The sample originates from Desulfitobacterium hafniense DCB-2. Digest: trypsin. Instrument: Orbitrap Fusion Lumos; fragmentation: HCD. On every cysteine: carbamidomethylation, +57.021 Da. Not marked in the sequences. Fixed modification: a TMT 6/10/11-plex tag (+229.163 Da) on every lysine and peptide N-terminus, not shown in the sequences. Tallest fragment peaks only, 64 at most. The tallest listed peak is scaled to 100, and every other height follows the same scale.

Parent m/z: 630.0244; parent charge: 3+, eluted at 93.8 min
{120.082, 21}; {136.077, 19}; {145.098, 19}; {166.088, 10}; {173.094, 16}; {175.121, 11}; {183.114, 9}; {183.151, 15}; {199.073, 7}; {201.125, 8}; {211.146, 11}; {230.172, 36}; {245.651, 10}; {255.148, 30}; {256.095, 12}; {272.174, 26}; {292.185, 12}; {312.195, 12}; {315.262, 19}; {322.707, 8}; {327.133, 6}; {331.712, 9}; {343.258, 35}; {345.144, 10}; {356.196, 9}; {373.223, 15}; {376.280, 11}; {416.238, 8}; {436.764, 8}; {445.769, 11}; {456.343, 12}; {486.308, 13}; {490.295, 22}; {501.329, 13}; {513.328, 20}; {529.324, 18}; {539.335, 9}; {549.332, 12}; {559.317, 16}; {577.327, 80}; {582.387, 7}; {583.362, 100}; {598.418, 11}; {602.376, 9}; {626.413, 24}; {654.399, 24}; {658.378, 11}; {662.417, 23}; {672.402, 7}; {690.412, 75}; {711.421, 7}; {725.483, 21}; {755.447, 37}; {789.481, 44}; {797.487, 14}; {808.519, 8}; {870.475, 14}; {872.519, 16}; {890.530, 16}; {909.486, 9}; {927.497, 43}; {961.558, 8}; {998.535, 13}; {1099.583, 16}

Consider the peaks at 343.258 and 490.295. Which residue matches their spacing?
They sit 147.037 apart, and that matches methionine (M) with oxidation (residue mass 147.035).

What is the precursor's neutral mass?
1887.051 Da, which is the difference m/z − 1.00728 multiplied by 3.

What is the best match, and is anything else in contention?
IM[Oxidation]SLVTAGDTAPLTPR - very high, 99%

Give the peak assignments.
TA-28 internal (145.10), TA internal (173.09), y1 (175.12), SL-18 internal (183.11), PL-28 internal (183.15), SL internal (201.13), PL internal (211.15), cleaved tag (230.17), y2-17 (255.15), y2 (272.17), y5^2+ (292.19), PLT internal (312.20), a1 (315.26), b1 (343.26), TAGD internal (345.14), y3-17 (356.20), y3 (373.22), y4 (486.31), b2 (490.30), b3-64 (513.33), a3 (549.33), b3-18 (559.32), b3 (577.33), y5 (583.36), b4-64 (626.41), y6 (654.40), a4 (662.42), b4-18 (672.40), b4 (690.41), b5-64 (725.48), y7 (755.45), b5 (789.48), y8 (870.48), b6-18 (872.52), b6 (890.53), y9-18 (909.49), y9 (927.50), y10 (998.54), y11 (1099.58)

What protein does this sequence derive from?
Nickel-dependent hydrogenase large subunit (Dhaf_3270, B8G2D8), residues 139 to 154.

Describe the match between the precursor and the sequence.
Calc. m/z 630.0186, error +9.3 ppm.

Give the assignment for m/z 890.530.
At m/z 890.530 the ion is b6, which denotes the first 6 residues (IMSLVT), charge 1+.